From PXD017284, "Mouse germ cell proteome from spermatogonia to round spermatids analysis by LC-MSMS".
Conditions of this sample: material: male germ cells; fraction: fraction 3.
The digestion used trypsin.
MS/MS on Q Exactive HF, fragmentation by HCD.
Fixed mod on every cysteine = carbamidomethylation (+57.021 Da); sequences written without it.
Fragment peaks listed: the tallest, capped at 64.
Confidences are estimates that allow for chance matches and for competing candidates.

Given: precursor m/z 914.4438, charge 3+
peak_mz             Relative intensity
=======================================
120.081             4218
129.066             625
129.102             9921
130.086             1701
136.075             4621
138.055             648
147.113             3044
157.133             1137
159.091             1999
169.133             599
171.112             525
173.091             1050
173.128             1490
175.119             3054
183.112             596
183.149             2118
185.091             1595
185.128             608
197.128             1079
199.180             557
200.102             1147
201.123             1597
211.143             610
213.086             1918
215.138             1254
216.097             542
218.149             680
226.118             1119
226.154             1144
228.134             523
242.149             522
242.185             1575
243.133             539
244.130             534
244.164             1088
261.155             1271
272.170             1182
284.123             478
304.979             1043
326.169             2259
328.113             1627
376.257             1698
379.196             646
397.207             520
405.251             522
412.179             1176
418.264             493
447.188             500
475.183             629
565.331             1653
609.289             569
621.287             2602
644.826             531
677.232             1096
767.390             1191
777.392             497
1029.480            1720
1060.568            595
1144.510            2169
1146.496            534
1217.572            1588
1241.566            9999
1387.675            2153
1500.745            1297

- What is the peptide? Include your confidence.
  LKYPDAQTANDVAIPDDFSDFSLAK
Conf.: 99%

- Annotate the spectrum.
  120.081 immonium F | 129.102 y1-H2O+ | 130.086 y1-NH3+ | 136.075 immonium Y | 147.113 y1+ | 157.133 AI-CO internal | 171.112 VA internal | 173.091 TA internal | 183.149 IP-CO internal | 185.091 PD-CO internal | 185.128 AI internal | 200.102 AQ internal | 201.123 y2-NH3+ | 211.143 IP internal | 213.086 PD internal | 218.149 y2+ | 242.185 b2+ | 284.123 PDA internal | 326.169 IPD internal | 328.113 PDD internal | 397.207 AIPD internal | 405.251 b3+ | 412.179 PDAQ internal | 418.264 y4+ | 447.188 YPDA internal | 475.183 PDDF internal | 565.331 y5+ | 609.289 b11++ | 621.287 y11++ | 767.390 y7+ | 1029.480 y9+ | 1144.510 y10+ | 1217.572 b11+ | 1241.566 y11+ | 1387.675 b13+

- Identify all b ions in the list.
  b2, b3, b11 and b13.